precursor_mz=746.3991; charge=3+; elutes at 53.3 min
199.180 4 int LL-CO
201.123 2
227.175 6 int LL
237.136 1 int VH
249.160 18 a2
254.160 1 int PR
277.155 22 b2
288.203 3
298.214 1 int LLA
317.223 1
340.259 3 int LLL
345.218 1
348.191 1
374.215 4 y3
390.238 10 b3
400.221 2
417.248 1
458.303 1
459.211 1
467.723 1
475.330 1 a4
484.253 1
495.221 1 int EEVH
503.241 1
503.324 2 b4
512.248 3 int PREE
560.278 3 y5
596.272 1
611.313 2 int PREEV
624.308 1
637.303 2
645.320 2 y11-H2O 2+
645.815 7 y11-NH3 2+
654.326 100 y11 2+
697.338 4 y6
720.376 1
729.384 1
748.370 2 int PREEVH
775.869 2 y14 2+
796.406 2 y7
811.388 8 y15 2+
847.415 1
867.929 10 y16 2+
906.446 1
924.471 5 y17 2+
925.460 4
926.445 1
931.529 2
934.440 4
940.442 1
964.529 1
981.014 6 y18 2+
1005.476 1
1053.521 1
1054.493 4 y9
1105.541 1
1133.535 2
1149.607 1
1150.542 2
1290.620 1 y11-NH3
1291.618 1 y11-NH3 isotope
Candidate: YLLLLAAGDPREEVHGEAQR
Probability: 0.99
Mods: none | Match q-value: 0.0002 | Stretches of unproven order: Y1-L2, A7-D9, P10-R11, G16-E17, A18-R20

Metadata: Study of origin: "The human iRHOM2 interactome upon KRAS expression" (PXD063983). Sample source (organism): Homo sapiens. The sample: material: cells (anti-HA immunoprecipitate); genotype: HA-iRhom2 wild type; treatment: KRAS G12V expression; medium: DMEM high glucose with 10% FBS; extract: anti-HA pull-down, on-bead tryptic digest. Proteolysis was carried out with trypsin. MS/MS on Q Exactive, fragmentation by HCD.